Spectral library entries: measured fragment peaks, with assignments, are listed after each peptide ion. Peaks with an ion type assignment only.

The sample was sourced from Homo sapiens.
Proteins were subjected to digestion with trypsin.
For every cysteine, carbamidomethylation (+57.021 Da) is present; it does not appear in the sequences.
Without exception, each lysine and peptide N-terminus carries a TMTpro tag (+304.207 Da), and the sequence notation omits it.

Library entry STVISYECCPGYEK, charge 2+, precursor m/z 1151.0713
305.213 25.2 = tag ion
364.251 18.0 = a1+
392.246 47.5 = b1+
447.186 7.1 = internal PGYE
451.319 45.0 = y1+
465.298 11.5 = a2+
475.282 15.0 = b2-H2O+
493.293 67.6 = b2+
564.367 45.4 = a3+
574.351 12.3 = b3-H2O+
580.362 22.4 = y2+
592.361 100.0 = b3+
677.453 13.2 = a4+
705.445 63.5 = b4+
743.424 9.9 = y3+
774.467 19.8 = b5-H2O+
792.477 30.9 = b5+
897.498 92.3 = y5+
927.545 9.4 = a6+
937.529 19.6 = b6-H2O+
955.540 16.8 = b6+
1057.528 14.8 = y6+
1084.583 19.8 = b7+
1216.619 7.1 = a8+
1217.558 14.0 = y7+
1244.611 7.5 = b8+
1346.598 8.2 = y8+
1596.695 9.5 = y10+
ID confidence: 99%